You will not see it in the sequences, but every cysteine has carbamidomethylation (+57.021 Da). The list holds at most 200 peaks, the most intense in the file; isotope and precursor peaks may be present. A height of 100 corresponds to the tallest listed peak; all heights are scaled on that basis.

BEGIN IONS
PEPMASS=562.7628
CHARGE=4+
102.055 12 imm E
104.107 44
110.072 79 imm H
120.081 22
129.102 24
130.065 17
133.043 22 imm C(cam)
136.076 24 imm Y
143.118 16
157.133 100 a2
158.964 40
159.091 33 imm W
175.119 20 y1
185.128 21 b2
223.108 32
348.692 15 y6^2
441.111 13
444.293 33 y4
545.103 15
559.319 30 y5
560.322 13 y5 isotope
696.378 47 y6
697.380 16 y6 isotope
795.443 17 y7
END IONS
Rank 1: AISYCHETM[+15.9949]TGWVHDVLGR 0.90
Mods: oxidation on M9
Molecular formula: C97H146N28O30S2
Precursor mass error: +0.9 ppm
Explained intensity: 68%
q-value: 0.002
From protein: Dipeptidyl peptidase 1 (Ctsc, P80067)
Protein's organism: Rattus norvegicus
Residues the ladder does not order: A1-I2, S3-W12, V16-G18

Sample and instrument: This sample is of Rattus norvegicus origin. The study defines the protein composition of scent marks deposited by female rats and compares it with voided urine and clitoral gland extracts to identify the tissue origin of scent proteins. Samples come from Brown Norway and Wistar Han laboratory females and from wild-caught females, and were analysed by label-free quantitative proteomics. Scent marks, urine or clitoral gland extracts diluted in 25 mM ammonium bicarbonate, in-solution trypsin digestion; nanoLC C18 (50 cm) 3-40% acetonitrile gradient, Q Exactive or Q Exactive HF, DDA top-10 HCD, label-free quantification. Recorded for this sample: method: nanoLC-MS/MS, data-dependent acquisition, label-free. The digestion used trypsin.